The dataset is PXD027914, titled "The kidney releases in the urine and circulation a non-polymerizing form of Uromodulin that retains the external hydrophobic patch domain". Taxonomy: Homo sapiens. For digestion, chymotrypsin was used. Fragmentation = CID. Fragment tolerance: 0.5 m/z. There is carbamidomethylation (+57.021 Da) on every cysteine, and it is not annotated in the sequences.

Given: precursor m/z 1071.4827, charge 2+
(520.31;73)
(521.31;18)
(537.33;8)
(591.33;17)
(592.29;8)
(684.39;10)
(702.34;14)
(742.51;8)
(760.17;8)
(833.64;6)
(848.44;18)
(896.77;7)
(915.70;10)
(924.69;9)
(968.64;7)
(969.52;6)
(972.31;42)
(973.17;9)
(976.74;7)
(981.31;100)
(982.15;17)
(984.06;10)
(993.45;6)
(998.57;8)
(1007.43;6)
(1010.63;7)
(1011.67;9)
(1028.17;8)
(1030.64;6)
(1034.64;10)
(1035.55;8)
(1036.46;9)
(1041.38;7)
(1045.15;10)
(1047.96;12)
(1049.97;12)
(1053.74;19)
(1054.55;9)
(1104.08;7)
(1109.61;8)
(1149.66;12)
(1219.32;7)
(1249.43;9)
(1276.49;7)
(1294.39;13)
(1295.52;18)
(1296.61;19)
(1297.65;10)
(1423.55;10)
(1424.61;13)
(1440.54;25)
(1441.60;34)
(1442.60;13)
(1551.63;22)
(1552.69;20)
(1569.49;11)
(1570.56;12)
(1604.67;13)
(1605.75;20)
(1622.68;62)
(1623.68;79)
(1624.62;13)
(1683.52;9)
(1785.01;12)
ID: SSLATLEGSM[+15.9949]DGEEQAPQLY
Match probability: 0.90
Next best: none
Chemical formula: C89H140N22O37S; Monoisotopic mass: 2140.9470 Da; Precursor error: +1.8 ppm; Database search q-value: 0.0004; Source protein: Sialidase-1 (NEU1, Q99519); Location: 371-390; Taxon: Homo sapiens; Observed mass: 2140.951 Da; Order not fixed by the main ion series: S1-L6, G8-S9, D11-E13, P17-Y20
Assignments: {"520.31": "y4+", "521.31": "y4+ 13C", "591.33": "y5+", "592.29": "y5+ 13C", "684.39": "b7-H2O+", "702.34": "b7+", "848.44": "y7+", "993.45": "b10+", "1276.49": "b13-H2O+", "1296.61": "y11+", "1297.65": "y11+ 13C", "1423.55": "b14+", "1440.54": "y13+", "1551.63": "b15+", "1552.69": "b15+ 13C", "1569.49": "y14+", "1570.56": "y14+ 13C", "1604.67": "b16-H2O+", "1605.75": "b16-NH3+", "1622.68": "b16+"}